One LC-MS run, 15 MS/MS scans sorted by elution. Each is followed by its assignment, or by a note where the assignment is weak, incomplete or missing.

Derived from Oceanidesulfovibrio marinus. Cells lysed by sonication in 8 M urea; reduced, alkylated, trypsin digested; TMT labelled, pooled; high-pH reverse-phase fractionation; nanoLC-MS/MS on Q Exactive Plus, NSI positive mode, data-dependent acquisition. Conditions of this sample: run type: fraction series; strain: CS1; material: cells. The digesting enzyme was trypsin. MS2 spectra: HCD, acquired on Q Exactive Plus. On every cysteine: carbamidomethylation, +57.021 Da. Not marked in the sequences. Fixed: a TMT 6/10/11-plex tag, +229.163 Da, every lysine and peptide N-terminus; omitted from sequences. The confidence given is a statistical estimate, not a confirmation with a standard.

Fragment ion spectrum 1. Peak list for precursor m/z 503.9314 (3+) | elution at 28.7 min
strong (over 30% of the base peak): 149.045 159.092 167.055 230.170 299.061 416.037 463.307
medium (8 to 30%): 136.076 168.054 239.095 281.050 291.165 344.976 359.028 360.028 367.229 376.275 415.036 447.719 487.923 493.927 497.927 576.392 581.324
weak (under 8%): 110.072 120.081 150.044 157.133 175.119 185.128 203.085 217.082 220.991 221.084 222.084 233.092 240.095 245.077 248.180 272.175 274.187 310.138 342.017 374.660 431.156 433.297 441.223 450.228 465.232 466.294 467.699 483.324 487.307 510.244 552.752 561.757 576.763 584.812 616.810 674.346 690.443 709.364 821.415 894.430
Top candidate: HVDEWISK with a calcium ion in place of two protons (+37.947 Da) (unlocalised)
Confidence: probable, 90%
Fragment ions:
imm. H	110.072
imm. W	159.092
whole tag	230.170
b3^2+	291.165
b1	367.229
b4^2+	374.660
y1	376.275
y2	463.307
y5^2+	465.232
b2	466.294
b5^2+	467.699
precursor-H2O^3+	497.927
y3	576.392
b3	581.324

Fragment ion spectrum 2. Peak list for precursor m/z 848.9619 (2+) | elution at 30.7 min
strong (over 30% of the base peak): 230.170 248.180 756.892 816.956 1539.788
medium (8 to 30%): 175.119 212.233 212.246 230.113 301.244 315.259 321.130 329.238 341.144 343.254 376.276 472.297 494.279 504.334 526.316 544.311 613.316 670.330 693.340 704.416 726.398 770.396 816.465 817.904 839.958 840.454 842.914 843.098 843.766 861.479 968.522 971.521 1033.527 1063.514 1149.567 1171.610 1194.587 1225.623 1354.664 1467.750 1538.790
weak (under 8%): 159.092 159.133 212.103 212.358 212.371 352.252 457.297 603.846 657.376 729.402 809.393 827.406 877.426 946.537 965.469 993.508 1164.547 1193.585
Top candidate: LEGAELEAEQK + a sodium ion in place of a proton (+21.982 Da) (site open)
Confidence: probable, 90%
Fragment ions:
whole tag	230.170
a1	315.259
b1	343.254
y1	376.276
b2	472.297
y2	504.334
y9^2+	613.316
y4	726.398
b5	729.402
precursor-H2O^2+	839.958
precursor-NH3^2+	840.454
y6	968.522
b7	971.521
b9	1193.585
y9	1225.623
y10	1354.664

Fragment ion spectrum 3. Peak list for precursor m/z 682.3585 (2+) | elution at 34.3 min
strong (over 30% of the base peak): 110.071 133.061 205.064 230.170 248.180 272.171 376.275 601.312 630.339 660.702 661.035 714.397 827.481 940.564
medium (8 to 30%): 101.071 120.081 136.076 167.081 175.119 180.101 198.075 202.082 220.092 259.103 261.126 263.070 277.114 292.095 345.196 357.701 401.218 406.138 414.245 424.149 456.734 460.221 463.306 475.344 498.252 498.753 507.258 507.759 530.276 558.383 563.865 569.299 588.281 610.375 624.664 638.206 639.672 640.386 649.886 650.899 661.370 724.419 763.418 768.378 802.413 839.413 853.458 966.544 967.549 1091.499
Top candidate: NADAILIM[Oxidation]GSN
Confidence: confident, 99%
Modifications: oxidation on M8 | Chemical formula: C54[13C]4H99N14[15N]O20S | Calculated monoisotopic mass: 1362.7016 Da
Fragment ions:
y1	133.061
y2-H2O	202.082
y2	220.092
whole tag	230.170
y3-H2O	259.103
y3	277.114
M[Oxidation]GS internal	292.095
y4-H2O	406.138
y4	424.149
b3	530.276
b4	601.312
b5	714.397
b6	827.481
b7	940.564

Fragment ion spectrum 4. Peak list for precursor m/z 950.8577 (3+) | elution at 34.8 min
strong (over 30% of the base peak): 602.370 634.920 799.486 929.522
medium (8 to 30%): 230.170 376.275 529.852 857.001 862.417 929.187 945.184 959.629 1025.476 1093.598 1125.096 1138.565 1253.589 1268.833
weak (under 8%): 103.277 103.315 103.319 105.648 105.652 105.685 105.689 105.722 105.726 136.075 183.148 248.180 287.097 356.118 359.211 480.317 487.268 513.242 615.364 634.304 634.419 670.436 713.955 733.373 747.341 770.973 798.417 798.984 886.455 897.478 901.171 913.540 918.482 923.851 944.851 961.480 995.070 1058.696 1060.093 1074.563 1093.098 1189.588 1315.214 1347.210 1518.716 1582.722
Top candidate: EQM[Oxidation]VEYLN[Deamidated]GNSAPIVKPEK
Confidence: confident, 99%
Modifications: oxidation on M3 and deamidation on N8 | Chemical formula: C118[13C]12H211N26[15N]3O39S | Calculated monoisotopic mass: 2849.5453 Da
Fragment ions:
imm. Y	136.075
whole tag	230.170
N[Deamidated]GN internal	287.097
b1	359.211
y1	376.275
y4^2+	480.317
b2	487.268
y5^2+	529.852
y3	602.370
b3	634.304
y7^2+	634.920
y8^2+	670.436
y9^2+	713.955
b4	733.373
y10^2+	770.973
b5-CH4SO	798.417
y11^2+	799.486
y12^2+	857.001
b5	862.417
y13^2+	913.540
precursor-CH4SO^3+	929.522
precursor-H2O^3+	944.851
precursor-NH3^3+	945.184
y4	959.629
b6-CH4SO	961.480
y14^2+	995.070
b6	1025.476
y5	1058.696
b7-CH4SO	1074.563
b16^2+	1125.096
b7	1138.565
b8-CH4SO	1189.588
b8	1253.589
y7	1268.833
b12-CH4SO	1518.716
b12	1582.722

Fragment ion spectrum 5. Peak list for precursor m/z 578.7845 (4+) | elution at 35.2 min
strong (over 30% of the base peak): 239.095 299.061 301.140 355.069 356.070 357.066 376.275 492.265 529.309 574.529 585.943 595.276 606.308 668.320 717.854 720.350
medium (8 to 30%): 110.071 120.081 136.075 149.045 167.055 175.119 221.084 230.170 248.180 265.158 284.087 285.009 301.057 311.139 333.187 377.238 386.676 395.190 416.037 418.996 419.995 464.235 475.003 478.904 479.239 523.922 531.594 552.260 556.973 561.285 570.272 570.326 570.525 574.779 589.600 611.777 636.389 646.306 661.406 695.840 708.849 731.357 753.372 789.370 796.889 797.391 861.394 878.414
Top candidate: FDNNSAVLLNNQGEPVGTR with a calcium ion in place of two protons (+37.947 Da); the site is not settled
Confidence: probable, 90%
Fragment ions:
imm. F	120.081
y1	175.119
whole tag	230.170
y5^2+	265.158
y3	333.187
b1	377.238
b2	492.265
y5	529.309
precursor-NH3^4+	574.529
precursor-NH3^4+ M+1	574.779
b3	606.308
y11^2+	611.777
y12^2+	668.320
y13-H2O^2+	708.849
y13^2+	717.854
b4	720.350
y14^2+	753.372
b5-H2O	789.370
y15^2+	796.889
y15^2+ M+1	797.391
b6-NH3	861.394
b6	878.414

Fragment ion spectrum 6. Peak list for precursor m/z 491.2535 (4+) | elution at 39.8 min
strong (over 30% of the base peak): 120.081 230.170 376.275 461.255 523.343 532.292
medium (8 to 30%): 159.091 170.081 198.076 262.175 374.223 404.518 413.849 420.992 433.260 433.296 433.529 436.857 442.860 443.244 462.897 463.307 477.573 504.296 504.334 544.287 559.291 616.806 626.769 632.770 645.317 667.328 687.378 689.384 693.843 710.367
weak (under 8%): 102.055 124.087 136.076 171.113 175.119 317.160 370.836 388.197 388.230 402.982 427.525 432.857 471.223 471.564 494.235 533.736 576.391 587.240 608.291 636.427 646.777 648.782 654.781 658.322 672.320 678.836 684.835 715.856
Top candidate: SGSAPTDLNESLFK with a calcium ion in place of two protons (+37.947 Da) (unlocalised)
Confidence: probable, 90%
Fragment ions:
imm. F	120.081
whole tag	230.170
y2^2+	262.175
b2	374.223
y1	376.275
a3	433.260
b3-H2O	443.244
b3	461.255
y6-NH3^2+	494.235
a4	504.296
y2	523.343
b4	532.292
y7^2+	559.291
y8-NH3^2+	608.291
y8^2+	616.806
y3	636.427
y9-H2O^2+	658.322
y9^2+	667.328
y10^2+	715.856

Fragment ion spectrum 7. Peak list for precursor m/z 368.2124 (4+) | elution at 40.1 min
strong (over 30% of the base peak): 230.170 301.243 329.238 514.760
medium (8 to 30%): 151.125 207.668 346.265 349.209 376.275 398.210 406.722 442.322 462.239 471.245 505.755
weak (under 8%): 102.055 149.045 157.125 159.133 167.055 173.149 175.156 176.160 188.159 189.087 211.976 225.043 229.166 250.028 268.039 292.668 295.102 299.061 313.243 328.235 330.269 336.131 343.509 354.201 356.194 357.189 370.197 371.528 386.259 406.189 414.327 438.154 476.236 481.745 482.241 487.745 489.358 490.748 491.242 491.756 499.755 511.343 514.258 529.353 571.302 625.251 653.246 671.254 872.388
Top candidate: no peptide assigned

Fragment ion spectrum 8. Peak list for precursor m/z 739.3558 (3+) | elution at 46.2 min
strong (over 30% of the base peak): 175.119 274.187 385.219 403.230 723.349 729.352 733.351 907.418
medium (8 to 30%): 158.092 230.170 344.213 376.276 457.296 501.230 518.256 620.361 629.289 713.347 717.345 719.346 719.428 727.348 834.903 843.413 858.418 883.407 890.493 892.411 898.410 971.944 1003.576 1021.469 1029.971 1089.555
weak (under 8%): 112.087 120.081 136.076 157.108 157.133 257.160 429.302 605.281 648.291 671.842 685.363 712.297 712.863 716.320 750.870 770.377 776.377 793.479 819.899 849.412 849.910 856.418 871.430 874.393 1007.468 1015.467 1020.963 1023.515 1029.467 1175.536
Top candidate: NIYVGNLPWSASEDEVR plus a calcium ion in place of two protons (+37.947 Da), site not determined
Confidence: probable, 90%
Fragment ions:
imm. R-NH3	112.087
imm. Y	136.076
y1-H2O	157.108
y1-NH3	158.092
y1	175.119
whole tag	230.170
y2-NH3	257.160
y2	274.187
b1	344.213
y3-H2O	385.219
y3	403.230
a2	429.302
b2	457.296
y4-NH3	501.230
y4	518.256
b3	620.361
y12-NH3^2+	712.297
b4	719.428
precursor-H2O^3+	733.351
b6	890.493
b7	1003.576

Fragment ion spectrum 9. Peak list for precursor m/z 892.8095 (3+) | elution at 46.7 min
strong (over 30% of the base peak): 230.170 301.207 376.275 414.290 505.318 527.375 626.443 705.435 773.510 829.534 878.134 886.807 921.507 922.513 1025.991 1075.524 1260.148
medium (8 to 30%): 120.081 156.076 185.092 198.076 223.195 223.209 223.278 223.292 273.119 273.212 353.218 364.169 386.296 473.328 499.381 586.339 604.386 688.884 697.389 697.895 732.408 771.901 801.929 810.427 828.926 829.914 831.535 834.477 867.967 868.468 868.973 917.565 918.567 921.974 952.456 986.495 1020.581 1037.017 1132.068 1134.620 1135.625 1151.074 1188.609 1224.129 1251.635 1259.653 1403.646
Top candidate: ALIVFGSTTGNTENVSETVEK and a sodium ion in place of a proton (+21.982 Da), position not fixed by the fragments
Confidence: probable, 90%
Fragment ions:
imm. F	120.081
whole tag	230.170
TGN internal	273.119
a1	273.212
b1	301.207
y4^2+	353.218
y1	376.275
a2	386.296
b2	414.290
a3	499.381
y2	505.318
b3	527.375
y3	604.386
b4	626.443
y4	705.435
b5	773.510
y5	834.477
precursor-H2O^3+	886.807
b7	917.565
b7 M+1	918.567
y6	921.507
y16^2+	952.456
y7	1020.581
y17^2+	1025.991
y18^2+	1075.524
y19^2+	1132.068
y8	1134.620
y8 M+1	1135.625
y20^2+	1188.609

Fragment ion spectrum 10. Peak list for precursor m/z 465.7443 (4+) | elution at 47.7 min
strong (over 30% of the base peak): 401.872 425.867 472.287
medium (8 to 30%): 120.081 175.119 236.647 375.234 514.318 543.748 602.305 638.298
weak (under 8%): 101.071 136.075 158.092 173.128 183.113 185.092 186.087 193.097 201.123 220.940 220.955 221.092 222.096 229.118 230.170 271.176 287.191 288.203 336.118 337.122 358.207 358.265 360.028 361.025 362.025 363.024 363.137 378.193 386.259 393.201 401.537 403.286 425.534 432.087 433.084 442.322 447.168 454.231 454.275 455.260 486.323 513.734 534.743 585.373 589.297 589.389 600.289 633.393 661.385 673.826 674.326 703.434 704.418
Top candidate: GVQFIGAGYDIPSIR plus a calcium ion in place of two protons (+37.947 Da), site not determined
Confidence: probable, 90%
Fragment ions:
imm. Q	101.071
imm. F	120.081
imm. Y	136.075
y1-NH3	158.092
y1	175.119
GAG internal	186.087
whole tag	230.170
y4^2+	236.647
y2-NH3	271.176
b1	287.191
y2	288.203
y3-NH3	358.207
a2	358.265
y3	375.234
b2	386.259
y4-H2O	454.275
y4-NH3	455.260
y4	472.287
a3	486.323
b3	514.318
y10-H2O^2+	534.743
y10^2+	543.748
y5	585.373
y11^2+	600.289
a4	633.393
b4	661.385
y12^2+	673.826
y12^2+ M+1	674.326

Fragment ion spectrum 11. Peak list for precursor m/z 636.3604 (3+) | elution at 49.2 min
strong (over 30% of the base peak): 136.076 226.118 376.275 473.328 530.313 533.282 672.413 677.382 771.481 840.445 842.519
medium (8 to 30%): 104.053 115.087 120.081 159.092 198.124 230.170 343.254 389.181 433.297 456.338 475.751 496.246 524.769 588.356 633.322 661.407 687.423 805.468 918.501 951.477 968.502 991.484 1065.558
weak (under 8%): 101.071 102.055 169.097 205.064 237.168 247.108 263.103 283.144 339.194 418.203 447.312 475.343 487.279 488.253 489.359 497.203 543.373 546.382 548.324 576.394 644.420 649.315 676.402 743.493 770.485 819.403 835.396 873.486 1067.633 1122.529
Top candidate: LISEVAPQYFD[Dehydrated]GK
Confidence: probable, 90%
Modifications: dehydration on D11 | Chemical formula: C84[13C]8H141N17[15N]2O24 | Calculated monoisotopic mass: 1906.0606 Da
Fragment ions:
imm. Q	101.071
imm. E	102.055
imm. F	120.081
imm. Y	136.076
AP internal	169.097
PQ-CO internal	198.124
PQ internal	226.118
whole tag	230.170
y4^2+	339.194
b1	343.254
y1	376.275
PQY internal	389.181
y2	433.297
b2	456.338
y6-H2O^2+	475.751
y7-NH3^2+	524.769
y3	530.313
y7^2+	533.282
b3	543.373
a4	644.420
b4	672.413
y4	677.382
b5	771.481
y5	840.445
b6	842.519
y6-NH3	951.477
y6	968.502
y7	1065.558
b8	1067.633

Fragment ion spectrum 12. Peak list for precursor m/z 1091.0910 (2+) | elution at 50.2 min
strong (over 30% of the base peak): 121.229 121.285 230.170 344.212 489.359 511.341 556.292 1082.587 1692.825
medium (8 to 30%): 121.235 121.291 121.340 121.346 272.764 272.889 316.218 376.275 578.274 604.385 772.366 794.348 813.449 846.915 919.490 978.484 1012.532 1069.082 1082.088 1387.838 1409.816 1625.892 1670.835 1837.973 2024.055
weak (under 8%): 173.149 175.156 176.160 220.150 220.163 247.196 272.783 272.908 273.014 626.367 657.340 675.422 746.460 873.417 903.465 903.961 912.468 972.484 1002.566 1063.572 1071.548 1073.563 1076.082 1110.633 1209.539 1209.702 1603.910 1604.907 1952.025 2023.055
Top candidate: none found

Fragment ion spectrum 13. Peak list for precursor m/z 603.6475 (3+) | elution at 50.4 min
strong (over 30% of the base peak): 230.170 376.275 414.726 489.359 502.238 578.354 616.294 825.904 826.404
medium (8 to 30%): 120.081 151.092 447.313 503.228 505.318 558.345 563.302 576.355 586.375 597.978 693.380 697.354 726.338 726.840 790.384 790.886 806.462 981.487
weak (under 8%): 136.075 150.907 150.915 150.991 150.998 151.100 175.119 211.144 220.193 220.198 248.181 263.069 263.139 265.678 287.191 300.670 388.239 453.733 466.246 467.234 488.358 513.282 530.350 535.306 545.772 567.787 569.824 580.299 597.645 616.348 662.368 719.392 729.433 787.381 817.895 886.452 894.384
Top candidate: GEFVGFDIDMAK with a sodium ion in place of a proton (+21.982 Da); the site is not settled
Confidence: probable, 90%
Fragment ions:
imm. F	120.081
whole tag	230.170
b1	287.191
y1	376.275
a2	388.239
y2	447.313
a3	535.306
y7^2+	545.772
b3	563.302
y3	578.354
precursor-H2O^3+	597.645
precursor-H2O^3+ M+1	597.978
b4	662.368
y4	693.380
y10^2+	697.354
b5	719.392
y5	806.462

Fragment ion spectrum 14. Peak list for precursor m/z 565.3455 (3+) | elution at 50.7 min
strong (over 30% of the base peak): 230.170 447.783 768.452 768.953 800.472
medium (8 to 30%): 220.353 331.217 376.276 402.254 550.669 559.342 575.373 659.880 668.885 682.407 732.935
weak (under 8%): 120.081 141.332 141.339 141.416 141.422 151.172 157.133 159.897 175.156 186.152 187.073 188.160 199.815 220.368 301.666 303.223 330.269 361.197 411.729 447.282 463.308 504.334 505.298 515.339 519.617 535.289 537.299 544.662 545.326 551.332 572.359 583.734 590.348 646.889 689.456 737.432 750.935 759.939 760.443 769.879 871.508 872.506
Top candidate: no peptide assigned

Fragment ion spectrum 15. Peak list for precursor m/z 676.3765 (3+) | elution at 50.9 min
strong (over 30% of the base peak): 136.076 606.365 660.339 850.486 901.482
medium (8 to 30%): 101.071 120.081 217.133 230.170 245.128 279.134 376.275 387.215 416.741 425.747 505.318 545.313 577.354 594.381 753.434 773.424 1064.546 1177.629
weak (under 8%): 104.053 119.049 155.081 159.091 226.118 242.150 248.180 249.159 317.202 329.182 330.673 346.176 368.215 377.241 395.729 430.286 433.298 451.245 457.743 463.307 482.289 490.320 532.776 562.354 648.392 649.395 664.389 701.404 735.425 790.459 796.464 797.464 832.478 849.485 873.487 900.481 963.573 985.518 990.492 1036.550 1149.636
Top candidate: SLN[Deamidated]DLQYLPFTEK
Confidence: confident, 99%
Modifications: deamidation on N3 | Chemical formula: C88[13C]8H149N17[15N]2O28 | Calculated monoisotopic mass: 2026.1029 Da
Fragment ions:
imm. Q	101.071
imm. F	120.081
imm. Y	136.076
PF-CO internal	217.133
whole tag	230.170
LQ internal	242.150
PF internal	245.128
b1	317.202
PFT internal	346.176
y4-H2O^2+	368.215
y1	376.275
y5-H2O^2+	416.741
y5^2+	425.747
b2	430.286
y6^2+	482.289
y2	505.318
b3	545.313
y3	606.365
b4	660.339
y4-H2O	735.425
y4	753.434
b5	773.424
y5-H2O	832.478
y5	850.486
a6	873.487
b6	901.482
y6	963.573
a7	1036.550
b7	1064.546
a8	1149.636
b8	1177.629